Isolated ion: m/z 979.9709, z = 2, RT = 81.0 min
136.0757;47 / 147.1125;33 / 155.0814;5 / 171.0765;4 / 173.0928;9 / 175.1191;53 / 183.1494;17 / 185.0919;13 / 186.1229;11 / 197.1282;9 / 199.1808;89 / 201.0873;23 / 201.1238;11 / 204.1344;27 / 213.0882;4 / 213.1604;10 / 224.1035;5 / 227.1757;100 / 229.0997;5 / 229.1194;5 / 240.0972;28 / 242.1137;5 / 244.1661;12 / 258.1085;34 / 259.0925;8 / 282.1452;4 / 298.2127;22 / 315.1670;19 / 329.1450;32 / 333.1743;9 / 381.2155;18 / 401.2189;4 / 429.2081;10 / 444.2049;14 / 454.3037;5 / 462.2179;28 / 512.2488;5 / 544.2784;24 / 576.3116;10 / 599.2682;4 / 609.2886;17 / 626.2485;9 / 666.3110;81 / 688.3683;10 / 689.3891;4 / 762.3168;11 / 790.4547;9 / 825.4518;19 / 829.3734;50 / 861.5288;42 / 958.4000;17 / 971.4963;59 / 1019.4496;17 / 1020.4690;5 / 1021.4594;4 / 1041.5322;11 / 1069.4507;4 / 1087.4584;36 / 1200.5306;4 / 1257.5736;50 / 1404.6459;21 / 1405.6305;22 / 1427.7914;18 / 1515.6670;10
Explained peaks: 227.1757 b2, 199.1808 a2, 666.3110 y6, 829.3734 y7, 1257.5736 y11, 136.0757 Y immonium, 1087.4584 y9, 258.1085 internal-EQ, 147.1125 y1, 329.1450 internal-AEQ, 462.2179 y4, 240.0972 internal-EQ-H2O, 204.1344 y2, 201.0873 internal-AE, 298.2127 b3, 1404.6459 y12, 315.1670 y3-H2O, 609.2886 y5, 444.2049 y4-H2O, 186.1229 y2-H2O, 1515.6670 y13-NH3, 333.1743 y3, 173.0928 internal-AE-CO, 259.0925 internal-EE, 1069.4507 y9-H2O, 1200.5306 y10
Peptide: ILAEQFGIEEYGFEEGK - 0.99
Modifications: none; Elemental formula: C90H131N19O30; Monoisotopic mass: 1957.9309 Da; Explained intensity: 62%; Observed mass: 1957.927 Da

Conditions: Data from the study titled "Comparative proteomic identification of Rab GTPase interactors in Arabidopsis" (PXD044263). This sample is of Arabidopsis thaliana origin. Conditions of this sample: strain: Col-0; material: roots; treatment: naphthyl acetic acid; dose: 5 µM; time: 3 days after treatment (17 days growth); medium: 0.3x Murashige and Skoog, 1% sucrose, liquid; extract: anti-GFP co-immunoprecipitation of crosslinked microsomes. Proteolysis: trypsin. The instrument used was Q Exactive.